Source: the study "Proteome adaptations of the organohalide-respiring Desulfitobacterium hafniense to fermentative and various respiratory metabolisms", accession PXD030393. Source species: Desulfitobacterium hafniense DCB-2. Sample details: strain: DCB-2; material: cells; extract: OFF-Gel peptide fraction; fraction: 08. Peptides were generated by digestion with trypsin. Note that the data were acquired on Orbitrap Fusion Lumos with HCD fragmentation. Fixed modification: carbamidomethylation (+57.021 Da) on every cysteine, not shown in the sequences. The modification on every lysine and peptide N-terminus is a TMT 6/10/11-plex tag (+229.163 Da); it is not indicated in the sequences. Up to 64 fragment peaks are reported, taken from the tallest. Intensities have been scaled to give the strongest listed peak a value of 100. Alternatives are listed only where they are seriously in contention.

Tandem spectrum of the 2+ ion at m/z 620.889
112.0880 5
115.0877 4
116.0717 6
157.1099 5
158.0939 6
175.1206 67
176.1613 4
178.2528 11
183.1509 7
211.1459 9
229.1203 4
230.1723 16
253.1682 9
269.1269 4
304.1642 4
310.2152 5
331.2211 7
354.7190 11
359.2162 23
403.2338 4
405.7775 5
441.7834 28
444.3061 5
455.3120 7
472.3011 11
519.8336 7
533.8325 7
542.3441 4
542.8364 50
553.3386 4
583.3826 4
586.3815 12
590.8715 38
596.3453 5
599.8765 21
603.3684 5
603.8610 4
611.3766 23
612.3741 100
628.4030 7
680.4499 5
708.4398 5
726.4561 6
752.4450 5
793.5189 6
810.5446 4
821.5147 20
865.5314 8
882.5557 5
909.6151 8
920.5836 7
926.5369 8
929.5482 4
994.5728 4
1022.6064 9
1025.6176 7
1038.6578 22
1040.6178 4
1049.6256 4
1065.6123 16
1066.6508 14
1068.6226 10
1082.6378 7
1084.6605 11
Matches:
* EIRPLVER, high
Mods: only the fixed ones
Chemical formula: C52[13C]4H98N15[15N]O15
Monoisotopic mass: 1239.7502 Da
Matched intensity: 59%
Bond coverage: 6 of 7
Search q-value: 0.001
Peak labels:
112.0880 5 Imm-R-NH3
115.0877 4 none
116.0717 6 none
157.1099 5 y_1-H2O
158.0939 6 y_1-NH3
175.1206 67 y_1
176.1613 4 none
178.2528 11 none
183.1509 7 PL-CO internal
211.1459 9 PL internal
229.1203 4 VE internal
230.1723 16 cleaved tag
253.1682 9 none
269.1269 4 none
304.1642 4 y_2
310.2152 5 PLV internal
331.2211 7 a_1
354.7190 11 b_4-NH3++
359.2162 23 b_1
403.2338 4 y_3
405.7775 5 none
441.7834 28 y_7++
444.3061 5 a_2
455.3120 7 none
472.3011 11 b_2
519.8336 7 none
533.8325 7 b_7++
542.3441 4 none
542.8364 50 none
553.3386 4 none
583.3826 4 none
586.3815 12 none
590.8715 38 none
596.3453 5 y_5-NH3
599.8765 21 none
603.3684 5 none
603.8610 4 none
611.3766 23 b_3-NH3
612.3741 100 p-NH3++
628.4030 7 b_3
680.4499 5 none
708.4398 5 none
726.4561 6 none
752.4450 5 y_6-NH3
793.5189 6 none
810.5446 4 none
821.5147 20 b_5-NH3
865.5314 8 y_7-NH3
882.5557 5 y_7
909.6151 8 none
920.5836 7 b_6-NH3
926.5369 8 none
929.5482 4 none
994.5728 4 none
1022.6064 9 none
1025.6176 7 none
1038.6578 22 a_7
1040.6178 4 none
1049.6256 4 b_7-NH3
1065.6123 16 none
1066.6508 14 b_7
1068.6226 10 none
1082.6378 7 none
1084.6605 11 none